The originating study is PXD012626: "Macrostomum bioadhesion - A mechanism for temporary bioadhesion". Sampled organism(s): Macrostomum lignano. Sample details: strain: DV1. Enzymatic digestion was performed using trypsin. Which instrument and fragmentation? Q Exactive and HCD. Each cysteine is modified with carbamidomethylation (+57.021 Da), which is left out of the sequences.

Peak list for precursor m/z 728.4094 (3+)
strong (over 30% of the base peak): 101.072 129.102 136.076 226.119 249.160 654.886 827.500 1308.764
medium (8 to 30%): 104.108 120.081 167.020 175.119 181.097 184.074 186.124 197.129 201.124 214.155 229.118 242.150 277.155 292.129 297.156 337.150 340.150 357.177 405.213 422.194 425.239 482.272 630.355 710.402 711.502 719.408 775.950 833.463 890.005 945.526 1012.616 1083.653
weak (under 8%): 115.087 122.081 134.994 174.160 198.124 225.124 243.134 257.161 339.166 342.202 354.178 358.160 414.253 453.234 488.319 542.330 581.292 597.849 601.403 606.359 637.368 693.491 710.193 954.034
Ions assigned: 175.119 -> y1+; 488.319 -> y4+; 601.403 -> y5+; 827.500 -> y7+; 414.253 -> y7++; 1012.616 -> y9+; 1083.653 -> y10+; 542.330 -> y10++; 606.359 -> y11++; 1308.764 -> y12+; 654.886 -> y12++; 719.408 -> y13++; 775.950 -> y14++; 833.463 -> y15++; 890.005 -> y16++; 954.034 -> y17++; 277.155 -> b2+; 405.213 -> b3+; 257.161 -> y2-NH3+; 597.849 -> y11-NH3++; 710.402 -> y13-H2O++; 945.526 -> y17-NH3++; 249.160 -> a2+; 186.124 -> internal-GK; 198.124 -> internal-PQ-CO; 201.124 -> internal-LD-CO; 214.155 -> internal-QL-CO; 225.124 -> internal-IE-H2O; 226.119 -> internal-PQ; 229.118 -> internal-LD; 242.150 -> internal-QL; 243.134 -> internal-IE; 292.129 -> internal-YQ; 297.156 -> internal-PQA; 340.150 -> internal-DIE-H2O; 342.202 -> internal-LDI; 354.178 -> internal-PQAG; 357.177 -> internal-QLD; 358.160 -> internal-DIE; 482.272 -> internal-PQAGK; 101.072 -> Imm-Q; 136.076 -> Imm-Y
Candidates:
1. LYQLDIEPQAGKPEITIVR: firm
PTMs: none
Molecular formula: C99H163N25O30
Calculated mass: 2182.1998 Da
Precursor mass error: +3.0 ppm
Cleavages seen: 13 of 18
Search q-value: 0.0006
Measured neutral mass: 2182.206 Da
Order not fixed by the main ion series: L1-Y2, G11-K12, P13-E14, T16-V18